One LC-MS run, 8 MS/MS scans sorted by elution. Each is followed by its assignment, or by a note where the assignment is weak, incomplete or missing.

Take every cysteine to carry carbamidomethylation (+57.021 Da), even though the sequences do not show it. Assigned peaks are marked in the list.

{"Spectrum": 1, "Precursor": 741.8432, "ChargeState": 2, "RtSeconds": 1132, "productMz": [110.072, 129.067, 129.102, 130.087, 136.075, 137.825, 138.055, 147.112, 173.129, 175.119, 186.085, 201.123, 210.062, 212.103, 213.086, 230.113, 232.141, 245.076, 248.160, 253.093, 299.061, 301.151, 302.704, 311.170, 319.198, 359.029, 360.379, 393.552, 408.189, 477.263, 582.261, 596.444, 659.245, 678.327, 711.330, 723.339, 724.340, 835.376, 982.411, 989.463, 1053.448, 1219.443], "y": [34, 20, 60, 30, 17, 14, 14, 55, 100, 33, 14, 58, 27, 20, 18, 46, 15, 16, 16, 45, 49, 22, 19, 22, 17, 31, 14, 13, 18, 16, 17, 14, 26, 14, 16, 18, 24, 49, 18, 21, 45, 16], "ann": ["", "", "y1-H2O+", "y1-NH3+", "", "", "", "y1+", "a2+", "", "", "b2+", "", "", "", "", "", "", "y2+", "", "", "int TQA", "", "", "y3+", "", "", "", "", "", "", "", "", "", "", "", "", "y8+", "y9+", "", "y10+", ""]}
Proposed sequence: TVTQAM[Oxidation]GDSEQATK
How sure: good, 95%
Formula: C58H99N17O26S; Calculated monoisotopic mass: 1481.6668 Da; Precursor mass error: +3.4 ppm

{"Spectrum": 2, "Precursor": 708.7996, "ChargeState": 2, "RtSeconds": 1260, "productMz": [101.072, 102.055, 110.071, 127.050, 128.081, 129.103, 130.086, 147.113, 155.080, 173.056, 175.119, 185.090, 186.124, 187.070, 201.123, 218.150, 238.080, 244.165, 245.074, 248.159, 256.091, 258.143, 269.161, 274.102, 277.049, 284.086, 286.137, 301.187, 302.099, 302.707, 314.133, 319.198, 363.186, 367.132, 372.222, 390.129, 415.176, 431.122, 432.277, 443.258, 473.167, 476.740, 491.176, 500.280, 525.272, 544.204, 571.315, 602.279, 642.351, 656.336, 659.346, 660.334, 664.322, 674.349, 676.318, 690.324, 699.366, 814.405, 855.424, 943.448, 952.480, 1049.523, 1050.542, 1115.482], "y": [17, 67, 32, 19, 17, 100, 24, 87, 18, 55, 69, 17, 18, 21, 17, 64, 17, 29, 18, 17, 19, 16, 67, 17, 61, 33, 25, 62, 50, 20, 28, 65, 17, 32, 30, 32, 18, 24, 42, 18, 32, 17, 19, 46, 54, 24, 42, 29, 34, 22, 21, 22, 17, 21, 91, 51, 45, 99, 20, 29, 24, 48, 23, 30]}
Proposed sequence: unidentified

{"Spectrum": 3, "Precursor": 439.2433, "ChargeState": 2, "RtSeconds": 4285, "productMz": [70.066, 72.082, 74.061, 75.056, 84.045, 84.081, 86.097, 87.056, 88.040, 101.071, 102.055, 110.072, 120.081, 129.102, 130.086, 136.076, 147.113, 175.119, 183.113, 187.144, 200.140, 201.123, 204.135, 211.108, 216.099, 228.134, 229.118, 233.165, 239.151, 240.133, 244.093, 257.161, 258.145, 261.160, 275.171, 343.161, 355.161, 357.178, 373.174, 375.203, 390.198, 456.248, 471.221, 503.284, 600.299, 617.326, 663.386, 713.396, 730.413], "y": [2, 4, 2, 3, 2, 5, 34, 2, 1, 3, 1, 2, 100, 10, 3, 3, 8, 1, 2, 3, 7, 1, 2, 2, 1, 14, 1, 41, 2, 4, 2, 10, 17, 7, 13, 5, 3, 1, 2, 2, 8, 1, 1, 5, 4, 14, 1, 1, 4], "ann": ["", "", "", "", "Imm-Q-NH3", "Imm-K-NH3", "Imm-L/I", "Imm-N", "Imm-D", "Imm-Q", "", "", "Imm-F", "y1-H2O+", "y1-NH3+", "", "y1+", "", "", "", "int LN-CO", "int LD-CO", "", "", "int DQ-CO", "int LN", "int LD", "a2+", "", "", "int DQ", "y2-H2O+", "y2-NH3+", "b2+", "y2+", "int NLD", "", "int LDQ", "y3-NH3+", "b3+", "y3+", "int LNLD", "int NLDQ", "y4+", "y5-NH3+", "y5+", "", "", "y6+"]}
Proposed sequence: FLNLDQK
How sure: good, 95%
Formula: C40H64N10O12; Calculated monoisotopic mass: 876.4705 Da; Precursor mass error: +1.7 ppm

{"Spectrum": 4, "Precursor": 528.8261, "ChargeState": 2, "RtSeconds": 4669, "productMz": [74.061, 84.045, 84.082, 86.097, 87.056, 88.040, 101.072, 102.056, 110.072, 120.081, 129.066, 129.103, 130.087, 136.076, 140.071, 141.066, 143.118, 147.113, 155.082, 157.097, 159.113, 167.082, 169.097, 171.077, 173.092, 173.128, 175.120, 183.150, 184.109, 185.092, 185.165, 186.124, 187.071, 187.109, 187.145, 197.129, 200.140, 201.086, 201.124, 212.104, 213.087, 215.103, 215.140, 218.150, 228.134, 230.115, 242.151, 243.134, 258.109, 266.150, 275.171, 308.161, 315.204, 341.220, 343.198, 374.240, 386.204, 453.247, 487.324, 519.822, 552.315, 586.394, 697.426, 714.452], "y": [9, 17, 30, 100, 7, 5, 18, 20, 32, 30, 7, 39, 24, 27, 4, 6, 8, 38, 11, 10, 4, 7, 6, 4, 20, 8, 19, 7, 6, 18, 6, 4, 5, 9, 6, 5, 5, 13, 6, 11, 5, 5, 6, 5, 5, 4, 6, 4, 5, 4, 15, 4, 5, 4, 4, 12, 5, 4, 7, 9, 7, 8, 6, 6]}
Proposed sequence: none found

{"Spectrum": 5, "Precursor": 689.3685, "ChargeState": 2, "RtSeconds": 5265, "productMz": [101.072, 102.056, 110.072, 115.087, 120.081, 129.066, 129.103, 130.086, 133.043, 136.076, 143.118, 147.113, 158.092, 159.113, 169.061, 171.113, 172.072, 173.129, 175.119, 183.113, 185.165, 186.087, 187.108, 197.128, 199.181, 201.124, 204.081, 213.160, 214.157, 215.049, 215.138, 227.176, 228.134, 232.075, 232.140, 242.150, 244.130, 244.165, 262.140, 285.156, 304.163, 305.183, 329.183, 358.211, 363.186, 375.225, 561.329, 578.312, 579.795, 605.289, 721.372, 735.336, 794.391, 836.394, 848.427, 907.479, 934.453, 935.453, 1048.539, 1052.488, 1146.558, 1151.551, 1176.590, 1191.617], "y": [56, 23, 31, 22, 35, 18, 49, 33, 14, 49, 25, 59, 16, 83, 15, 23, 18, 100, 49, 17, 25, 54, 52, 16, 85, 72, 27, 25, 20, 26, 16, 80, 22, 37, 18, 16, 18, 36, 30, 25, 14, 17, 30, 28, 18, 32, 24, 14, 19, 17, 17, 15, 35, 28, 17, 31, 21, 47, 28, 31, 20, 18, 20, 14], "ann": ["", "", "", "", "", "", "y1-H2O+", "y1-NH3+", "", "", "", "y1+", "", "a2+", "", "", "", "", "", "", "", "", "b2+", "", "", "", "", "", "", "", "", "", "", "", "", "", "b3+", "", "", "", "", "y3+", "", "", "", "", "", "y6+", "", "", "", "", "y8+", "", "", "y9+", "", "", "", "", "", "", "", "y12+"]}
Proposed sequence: SVGNLLTDSSVGTK
How sure: good, 85%
Formula: C57H100N16O23; Calculated monoisotopic mass: 1376.7147 Da; Precursor mass error: +5.6 ppm

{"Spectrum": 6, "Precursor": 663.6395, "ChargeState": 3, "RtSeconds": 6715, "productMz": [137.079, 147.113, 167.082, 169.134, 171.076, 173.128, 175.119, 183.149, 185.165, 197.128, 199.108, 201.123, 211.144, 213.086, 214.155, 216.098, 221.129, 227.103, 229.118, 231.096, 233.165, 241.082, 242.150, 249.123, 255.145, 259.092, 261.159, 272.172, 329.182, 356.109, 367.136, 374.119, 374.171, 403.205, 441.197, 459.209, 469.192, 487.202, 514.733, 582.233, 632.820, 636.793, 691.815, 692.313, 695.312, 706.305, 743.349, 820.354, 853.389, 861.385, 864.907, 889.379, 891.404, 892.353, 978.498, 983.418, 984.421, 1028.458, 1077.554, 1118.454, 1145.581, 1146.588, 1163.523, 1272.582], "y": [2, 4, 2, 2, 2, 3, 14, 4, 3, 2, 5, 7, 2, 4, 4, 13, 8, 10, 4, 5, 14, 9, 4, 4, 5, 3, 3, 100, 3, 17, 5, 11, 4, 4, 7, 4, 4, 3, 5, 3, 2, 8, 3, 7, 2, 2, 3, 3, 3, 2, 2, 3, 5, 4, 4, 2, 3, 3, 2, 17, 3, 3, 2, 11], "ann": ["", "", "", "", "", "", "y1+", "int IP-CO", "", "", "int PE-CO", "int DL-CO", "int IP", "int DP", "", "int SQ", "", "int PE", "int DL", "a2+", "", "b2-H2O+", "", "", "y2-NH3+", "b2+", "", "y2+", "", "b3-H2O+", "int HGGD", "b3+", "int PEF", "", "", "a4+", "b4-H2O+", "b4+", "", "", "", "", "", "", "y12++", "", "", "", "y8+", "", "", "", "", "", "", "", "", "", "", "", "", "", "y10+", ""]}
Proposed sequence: EEDLIPEFYSQHGGDPR
How sure: firm, 98%
Formula: C87H125N23O31; Calculated monoisotopic mass: 1987.8912 Da; Precursor mass error: +2.8 ppm

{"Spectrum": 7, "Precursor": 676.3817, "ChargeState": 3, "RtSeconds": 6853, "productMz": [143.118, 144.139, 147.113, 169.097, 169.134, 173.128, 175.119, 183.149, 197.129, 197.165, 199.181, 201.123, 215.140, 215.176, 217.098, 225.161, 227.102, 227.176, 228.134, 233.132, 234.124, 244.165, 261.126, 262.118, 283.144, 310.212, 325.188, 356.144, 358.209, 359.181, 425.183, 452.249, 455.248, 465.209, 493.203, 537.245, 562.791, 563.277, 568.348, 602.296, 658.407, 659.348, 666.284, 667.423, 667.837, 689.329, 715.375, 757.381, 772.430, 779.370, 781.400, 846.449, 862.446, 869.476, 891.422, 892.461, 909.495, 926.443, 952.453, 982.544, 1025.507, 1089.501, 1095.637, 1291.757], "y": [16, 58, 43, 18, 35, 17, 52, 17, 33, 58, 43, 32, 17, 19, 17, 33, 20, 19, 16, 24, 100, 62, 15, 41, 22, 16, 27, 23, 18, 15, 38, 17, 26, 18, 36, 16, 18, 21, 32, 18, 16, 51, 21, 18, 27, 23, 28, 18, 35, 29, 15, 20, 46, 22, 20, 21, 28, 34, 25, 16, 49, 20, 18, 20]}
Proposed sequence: no peptide assigned

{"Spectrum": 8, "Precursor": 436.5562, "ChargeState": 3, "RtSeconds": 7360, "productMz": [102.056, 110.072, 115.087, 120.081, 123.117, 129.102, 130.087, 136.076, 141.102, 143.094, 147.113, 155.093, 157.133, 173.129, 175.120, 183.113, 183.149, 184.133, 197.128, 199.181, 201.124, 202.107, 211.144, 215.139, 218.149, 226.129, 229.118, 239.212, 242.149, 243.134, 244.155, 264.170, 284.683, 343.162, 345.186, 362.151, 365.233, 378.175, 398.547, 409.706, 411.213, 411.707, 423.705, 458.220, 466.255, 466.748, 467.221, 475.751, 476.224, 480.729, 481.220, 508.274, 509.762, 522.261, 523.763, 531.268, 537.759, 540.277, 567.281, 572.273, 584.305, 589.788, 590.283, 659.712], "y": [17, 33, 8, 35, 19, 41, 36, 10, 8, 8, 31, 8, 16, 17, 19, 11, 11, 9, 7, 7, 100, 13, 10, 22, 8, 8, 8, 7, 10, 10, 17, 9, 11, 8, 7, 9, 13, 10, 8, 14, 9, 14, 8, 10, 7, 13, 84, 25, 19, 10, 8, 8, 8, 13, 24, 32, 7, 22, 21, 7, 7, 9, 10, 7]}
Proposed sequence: none found

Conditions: Organisms in this study: Caenorhabditis elegans and Homo sapiens. The protein sample was treated with trypsin for digestion. Recorded with HCD fragmentation (instrument: Q Exactive HF).